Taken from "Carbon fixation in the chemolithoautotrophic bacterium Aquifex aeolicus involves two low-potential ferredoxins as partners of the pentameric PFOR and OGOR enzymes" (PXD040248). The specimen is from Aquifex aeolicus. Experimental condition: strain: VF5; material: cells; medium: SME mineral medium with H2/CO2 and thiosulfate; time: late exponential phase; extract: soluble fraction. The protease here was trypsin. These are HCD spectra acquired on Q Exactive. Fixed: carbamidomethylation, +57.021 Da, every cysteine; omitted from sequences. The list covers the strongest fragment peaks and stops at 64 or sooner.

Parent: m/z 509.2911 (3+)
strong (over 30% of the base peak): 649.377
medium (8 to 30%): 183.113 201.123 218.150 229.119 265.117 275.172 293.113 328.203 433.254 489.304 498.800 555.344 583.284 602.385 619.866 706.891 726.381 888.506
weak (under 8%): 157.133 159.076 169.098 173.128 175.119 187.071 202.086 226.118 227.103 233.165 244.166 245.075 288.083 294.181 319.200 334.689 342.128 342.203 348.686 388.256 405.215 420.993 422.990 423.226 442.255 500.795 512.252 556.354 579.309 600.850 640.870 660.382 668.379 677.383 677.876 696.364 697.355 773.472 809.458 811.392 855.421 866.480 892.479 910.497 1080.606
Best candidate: LDPEREAILTIGAK (prob. 99%)
Modified residues: none
Formula: C67H116N18O22
Backbone bonds with an ion: 9 of 13
Source protein: Aminotransferase (aspC2, O67864)
Protein's organism: Aquifex aeolicus
Fragment assignments:
201.123 a2
218.150 y2
229.119 b2
275.172 y3
342.128 int DPE
388.256 y4
433.254 y12^3
489.304 y5
583.284 int PEREA
600.850 y11^2
602.385 y6
640.870 y12-17^2
649.377 y12^2
696.364 int PEREAI
706.891 y13^2
811.392 b7